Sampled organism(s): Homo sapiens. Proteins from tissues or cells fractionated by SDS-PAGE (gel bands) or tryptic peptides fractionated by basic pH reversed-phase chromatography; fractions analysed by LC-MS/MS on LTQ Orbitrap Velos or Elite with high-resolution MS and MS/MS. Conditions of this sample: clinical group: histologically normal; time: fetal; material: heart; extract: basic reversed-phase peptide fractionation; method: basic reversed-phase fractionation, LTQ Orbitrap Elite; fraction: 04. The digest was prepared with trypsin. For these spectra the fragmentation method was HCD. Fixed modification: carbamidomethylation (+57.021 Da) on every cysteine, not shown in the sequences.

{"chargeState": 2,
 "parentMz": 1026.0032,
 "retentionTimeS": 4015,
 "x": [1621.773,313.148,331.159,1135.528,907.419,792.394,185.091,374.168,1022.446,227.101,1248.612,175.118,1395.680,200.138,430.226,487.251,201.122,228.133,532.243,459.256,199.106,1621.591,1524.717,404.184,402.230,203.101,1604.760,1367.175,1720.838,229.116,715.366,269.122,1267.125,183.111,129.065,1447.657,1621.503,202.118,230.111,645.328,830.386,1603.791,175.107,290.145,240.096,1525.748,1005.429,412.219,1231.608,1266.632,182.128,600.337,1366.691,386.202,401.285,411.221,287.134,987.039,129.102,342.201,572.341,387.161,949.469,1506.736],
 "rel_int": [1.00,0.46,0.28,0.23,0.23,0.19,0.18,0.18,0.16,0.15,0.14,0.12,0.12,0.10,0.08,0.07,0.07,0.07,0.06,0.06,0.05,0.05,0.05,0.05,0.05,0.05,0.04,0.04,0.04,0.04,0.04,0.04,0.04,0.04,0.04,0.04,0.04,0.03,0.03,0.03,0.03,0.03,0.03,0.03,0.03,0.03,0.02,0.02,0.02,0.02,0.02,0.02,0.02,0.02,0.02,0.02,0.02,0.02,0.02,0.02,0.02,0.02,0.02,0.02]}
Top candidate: TTQVPQ[Deamidated]FILDDFIQNDR
Probability: 0.99
Could also be: none
Mods: deamidation on Q6
Formula: C91H139N23O31
Precursor error: -4.3 ppm
Intensity explained: 86%
Bonds covered: 15 of 16
Protein: ATP-dependent RNA helicase A (DHX9, Q08211)
Position in protein: 418-434
Protein's organism: Homo sapiens
Order taken from the database: none
Fragment ions: y_1+ 175.118, y_2+ 290.145, y_3+ 404.184, y_4+ 532.243, y_5+ 645.328, y_6+ 792.394, y_7+ 907.419, y_8+ 1022.446, y_9+ 1135.528, y_10+ 1248.612, y_11+ 1395.680, y_12+ 1524.717, y_13+ 1621.773, y_14+ 1720.838, b_2+ 203.101, b_3+ 331.159, b_4+ 430.226, y_3-NH3+ 387.161, y_8-NH3+ 1005.429, y_13-NH3+ 1604.760, b_2-H2O+ 185.091, b_3-H2O+ 313.148, b_4-H2O+ 412.219, a_2+ 175.107, a_4+ 402.230, int. PQ[Deamidated]-CO 199.106, int. QV-CO 200.138, int. LD-CO 201.122, int. TQ-CO 202.118, int. PQ[Deamidated] 227.101, int. QV 228.133, int. LD 229.116, int. TQ 230.111, int. ILD 342.201, int. PQ[Deamidated]F 374.168, int. PQ[Deamidated]FI 487.251, int. PQ[Deamidated]FIL 600.337, int. PQ[Deamidated]FILD 715.366